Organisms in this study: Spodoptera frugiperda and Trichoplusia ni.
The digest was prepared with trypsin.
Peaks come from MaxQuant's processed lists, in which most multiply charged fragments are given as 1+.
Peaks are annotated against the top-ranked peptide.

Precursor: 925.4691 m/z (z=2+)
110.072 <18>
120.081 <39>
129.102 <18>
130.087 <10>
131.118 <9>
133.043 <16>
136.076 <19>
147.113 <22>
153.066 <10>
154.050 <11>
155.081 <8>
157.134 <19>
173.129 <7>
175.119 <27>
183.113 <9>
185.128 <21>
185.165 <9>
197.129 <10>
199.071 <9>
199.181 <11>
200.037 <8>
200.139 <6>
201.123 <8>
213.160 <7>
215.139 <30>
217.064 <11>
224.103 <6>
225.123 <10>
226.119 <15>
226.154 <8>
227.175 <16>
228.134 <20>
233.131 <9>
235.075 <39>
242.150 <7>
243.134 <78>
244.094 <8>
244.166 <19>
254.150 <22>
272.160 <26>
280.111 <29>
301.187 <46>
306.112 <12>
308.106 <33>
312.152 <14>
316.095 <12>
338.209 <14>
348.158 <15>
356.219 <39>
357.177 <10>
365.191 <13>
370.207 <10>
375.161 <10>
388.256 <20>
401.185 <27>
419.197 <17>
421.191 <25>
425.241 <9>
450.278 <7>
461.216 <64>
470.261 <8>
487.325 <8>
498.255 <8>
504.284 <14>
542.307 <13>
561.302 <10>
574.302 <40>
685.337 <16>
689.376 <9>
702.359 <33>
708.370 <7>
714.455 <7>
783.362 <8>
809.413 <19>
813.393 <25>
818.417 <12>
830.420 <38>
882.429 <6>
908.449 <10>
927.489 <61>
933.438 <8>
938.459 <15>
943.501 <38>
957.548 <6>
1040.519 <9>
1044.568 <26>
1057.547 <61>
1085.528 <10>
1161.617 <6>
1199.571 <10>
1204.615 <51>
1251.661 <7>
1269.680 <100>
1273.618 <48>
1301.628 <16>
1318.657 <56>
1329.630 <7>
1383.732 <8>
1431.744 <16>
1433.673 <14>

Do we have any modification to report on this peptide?
Affirmative: oxidation on M4 and carbamidomethylation on C13.

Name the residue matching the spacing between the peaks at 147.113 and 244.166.
The residue matching the gap of 97.053 is proline (P), residue mass 97.053.

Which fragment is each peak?
mz,ion
120.081,Imm-F
129.102,y1-H2O
130.087,y1-NH3
133.043,Imm-C(cam)
147.113,y1
157.134,a2
185.128,b2
226.154,y2-H2O
244.166,y2
254.150,b3-H2O
272.160,b3
301.187,y3
306.112,internal-ASM(ox)
348.158,internal-SM(ox)L
370.207,internal-LQQ
401.185,b4-H2O
419.197,b4
461.216,y4
574.302,y5
685.337,y6-NH3
702.359,y6
813.393,y7-NH3
830.420,y7
943.501,y8
1040.519,y9-NH3
1057.547,y9
1204.615,y10
1301.628,y11-NH3
1318.657,y11
1431.744,y12

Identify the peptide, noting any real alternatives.
LASM(ox)LNFNLQQLC(cam)GPK
How sure: 99%

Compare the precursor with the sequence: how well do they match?
The calculated m/z equals 925.4686; accordingly, the error equals +0.6 ppm.